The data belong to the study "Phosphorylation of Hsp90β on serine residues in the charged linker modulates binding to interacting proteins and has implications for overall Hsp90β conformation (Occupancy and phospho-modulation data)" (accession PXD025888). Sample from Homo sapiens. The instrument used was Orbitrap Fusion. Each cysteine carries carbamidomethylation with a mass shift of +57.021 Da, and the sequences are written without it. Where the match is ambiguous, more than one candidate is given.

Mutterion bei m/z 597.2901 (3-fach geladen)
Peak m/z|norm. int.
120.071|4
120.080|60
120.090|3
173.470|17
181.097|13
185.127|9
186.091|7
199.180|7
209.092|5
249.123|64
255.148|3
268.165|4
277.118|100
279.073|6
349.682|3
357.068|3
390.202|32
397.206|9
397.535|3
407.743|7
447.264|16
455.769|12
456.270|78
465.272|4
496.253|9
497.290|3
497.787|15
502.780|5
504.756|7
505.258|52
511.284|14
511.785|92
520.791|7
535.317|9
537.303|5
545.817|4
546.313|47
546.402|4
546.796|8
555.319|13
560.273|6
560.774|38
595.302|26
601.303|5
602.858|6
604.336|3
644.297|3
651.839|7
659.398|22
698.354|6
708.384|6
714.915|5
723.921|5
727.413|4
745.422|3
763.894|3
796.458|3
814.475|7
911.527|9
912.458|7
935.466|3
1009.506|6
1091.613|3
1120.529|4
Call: FELLPT[Phospho]PPLS[Phospho]PSR[Label:13C(6)15N(4)]R[Label:13C(6)15N(4)]
Reliability: secure
Calculated monoisotopic mass: 1788.8480 Da; Mass error: +0.3 ppm; Explained intensity: 53%; Protein match: Myc proto-oncogene protein (MYC, P01106); Protein's organism: Homo sapiens; Measured neutral mass: 1788.848 Da; Stretches of unproven order: F1-E2, P5-T6, P8-S10, P11-R13
Explained peaks: b2 = 277.118 | y8-H3PO4++ = 456.270 | a2 = 249.123 | immonium F = 120.080 | y8++ = 505.258 | b3 = 390.202 | y10-H3PO4++ = 595.302 | y8-H3PO4 = 911.527 | y1 = 185.127 | y8-H2O++ = 496.253 | y4 = 535.317 | y7 = 912.458 | y7-H3PO4++ = 407.743 | y11-H3PO4++ = 651.839 | y7-H3PO4 = 814.475 | y8 = 1009.506 | int(PT[Phospho]) = 279.073 | y12-H3PO4++ = 708.384 | y4++ = 268.165 | y10++ = 644.297 | y5-H3PO4 = 604.336